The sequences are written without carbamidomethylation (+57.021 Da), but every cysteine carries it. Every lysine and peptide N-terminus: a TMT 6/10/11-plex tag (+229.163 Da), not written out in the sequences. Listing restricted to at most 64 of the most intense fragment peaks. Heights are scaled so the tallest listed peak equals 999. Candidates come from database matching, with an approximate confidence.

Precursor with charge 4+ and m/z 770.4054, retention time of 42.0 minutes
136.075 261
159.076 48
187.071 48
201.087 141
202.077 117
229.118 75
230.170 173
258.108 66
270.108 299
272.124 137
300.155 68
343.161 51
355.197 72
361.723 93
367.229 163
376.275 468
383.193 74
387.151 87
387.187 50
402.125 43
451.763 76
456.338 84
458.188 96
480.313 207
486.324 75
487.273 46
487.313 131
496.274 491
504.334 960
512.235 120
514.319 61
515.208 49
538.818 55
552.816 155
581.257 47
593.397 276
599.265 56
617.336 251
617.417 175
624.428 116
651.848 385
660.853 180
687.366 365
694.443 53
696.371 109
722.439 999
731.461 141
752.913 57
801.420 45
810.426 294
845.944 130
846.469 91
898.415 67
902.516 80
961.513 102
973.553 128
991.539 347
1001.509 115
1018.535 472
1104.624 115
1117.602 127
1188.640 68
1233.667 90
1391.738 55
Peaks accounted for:
  159.08 internal SA
  187.07 internal DA
  201.09 internal AE
  229.12 internal DI
  230.17 cleaved tag
  258.11 internal DAA
  270.11 internal PGD
  272.12 internal AAE
  300.16 internal AID
  343.16 internal DNI
  361.72 b4^2
  367.23 b1
  376.28 y1
  383.19 internal PGDI
  387.15 internal DAAE
  387.19 internal SAID
  402.13 internal GDDN
  458.19 internal DDNI
  480.31 b2
  486.32 y2-H2O
  487.27 b7-H2O^2
  496.27 b7^2
  504.33 y2
  512.24 internal PGDIE
  552.82 b8^2
  593.40 b3
  599.27 internal PGDIES
  617.34 b9^2
  617.42 y3
  651.85 b10-H2O^2
  660.85 b10^2
  687.37 b11-H2O^2
  694.44 a4
  696.37 b11^2
  722.44 b4
  731.46 y4
  752.91 b12^2
  801.42 b13-H2O^2
  810.43 b13^2
  845.94 b14^2
  961.51 y6
  991.54 b7
  1001.51 y7-NH3
  1018.54 y7
  1104.62 b8
  1117.60 y8
  1188.64 y9
  1233.67 b9
  1391.74 b11
Top hit: HILEPGDIESAIDAAEAVGDDNIQK
Confidence: 99%
Alternative assignments: none
Mods: only the fixed ones
Theoretical neutral mass: 3077.5923 Da
Share of listed intensity explained: 87%
Cleavages seen: 20 of 24
Protein match: Metalloprotease (EU348_18280, A0A411DRP8)
Protein positions: 220-244
Residues whose order the peaks leave open: P5-D7, A15-E16

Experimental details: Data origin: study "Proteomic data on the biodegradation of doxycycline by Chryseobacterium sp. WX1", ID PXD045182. Taxonomy: Chryseobacterium sp. P567. Conditions of this sample: strain: WX1; material: cells; time: 24 h; medium: doxycycline degradation medium. Proteins were digested with trypsin. The spectra come from Orbitrap Exploris 480, and fragmentation was by HCD.